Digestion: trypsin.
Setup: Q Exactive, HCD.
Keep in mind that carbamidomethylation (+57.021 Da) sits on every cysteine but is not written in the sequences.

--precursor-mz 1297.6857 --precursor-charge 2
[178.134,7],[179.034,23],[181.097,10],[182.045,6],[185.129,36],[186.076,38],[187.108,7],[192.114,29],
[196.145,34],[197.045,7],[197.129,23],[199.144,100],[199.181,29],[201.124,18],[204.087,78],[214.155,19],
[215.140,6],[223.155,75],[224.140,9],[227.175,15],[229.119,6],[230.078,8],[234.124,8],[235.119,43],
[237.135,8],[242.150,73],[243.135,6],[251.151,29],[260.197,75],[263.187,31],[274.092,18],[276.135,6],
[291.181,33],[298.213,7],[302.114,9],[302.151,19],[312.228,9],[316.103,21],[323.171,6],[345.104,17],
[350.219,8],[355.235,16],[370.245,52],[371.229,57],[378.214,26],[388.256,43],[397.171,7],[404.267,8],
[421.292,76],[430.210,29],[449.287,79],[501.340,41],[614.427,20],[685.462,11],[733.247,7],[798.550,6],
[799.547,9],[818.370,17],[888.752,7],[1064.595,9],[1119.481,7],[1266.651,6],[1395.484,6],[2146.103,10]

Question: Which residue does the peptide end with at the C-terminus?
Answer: K (lysine).

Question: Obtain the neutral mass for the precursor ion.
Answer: A neutral mass of 2593.357 Da follows from (m/z − 1.00728) × 2.

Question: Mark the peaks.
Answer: 199.144 [b2] | 260.197 [y2] | 298.213 [int LAL] | 302.151 [int PGF] | 312.228 [b3] | 345.104 [int DND] | 350.219 [int VLH] | 355.235 [int LIQ] | 370.245 [y3-H2O] | 371.229 [y3-NH3] | 388.256 [y3] | 421.292 [a4] | 430.210 [int PGFQ] | 449.287 [b4] | 501.340 [y4] | 614.427 [y5] | 685.462 [y6] | 798.550 [y7] | 1064.595 [b10] | 1266.651 [b12] | 2146.103 [y19]

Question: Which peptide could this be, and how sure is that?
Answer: VVLHPGFQSVSDWDNDLALIQLK - 99%

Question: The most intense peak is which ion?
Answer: The peak at m/z 199.144 comes from b2, that is, the first 2 residues (VV), charge 1+.